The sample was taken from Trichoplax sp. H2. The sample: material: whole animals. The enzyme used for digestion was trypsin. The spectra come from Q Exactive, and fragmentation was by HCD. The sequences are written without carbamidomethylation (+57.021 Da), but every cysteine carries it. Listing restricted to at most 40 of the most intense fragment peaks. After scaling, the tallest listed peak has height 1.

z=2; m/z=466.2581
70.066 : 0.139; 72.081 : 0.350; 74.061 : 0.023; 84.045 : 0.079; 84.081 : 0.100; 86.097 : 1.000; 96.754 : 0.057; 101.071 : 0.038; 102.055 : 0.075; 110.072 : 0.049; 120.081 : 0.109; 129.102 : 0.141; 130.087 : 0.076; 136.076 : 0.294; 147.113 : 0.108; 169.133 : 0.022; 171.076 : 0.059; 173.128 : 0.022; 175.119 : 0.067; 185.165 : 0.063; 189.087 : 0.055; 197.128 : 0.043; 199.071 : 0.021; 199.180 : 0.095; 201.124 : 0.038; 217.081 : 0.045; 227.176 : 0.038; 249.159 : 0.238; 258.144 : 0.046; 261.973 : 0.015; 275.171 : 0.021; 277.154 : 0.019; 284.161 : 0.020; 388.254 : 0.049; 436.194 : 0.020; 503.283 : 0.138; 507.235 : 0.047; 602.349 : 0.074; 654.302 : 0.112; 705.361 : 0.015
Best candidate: ESIVDLQK [99%]
Mods: none
Explained intensity: 62%
Bonds covered: 6 of 7
Identified fragments: 72.08 imm V, 84.05 imm E-18, 84.08 imm K-17, 86.10 imm L/I, 101.07 imm Q, 102.06 a1, 129.10 y1-18, 130.09 y1-17, 147.11 y1, 173.13 SI-28 internal, 189.09 a2, 199.07 b2-18, 201.12 SI internal, 217.08 b2, 258.14 y2-17, 275.17 y2, 388.25 y3, 503.28 y4, 602.35 y5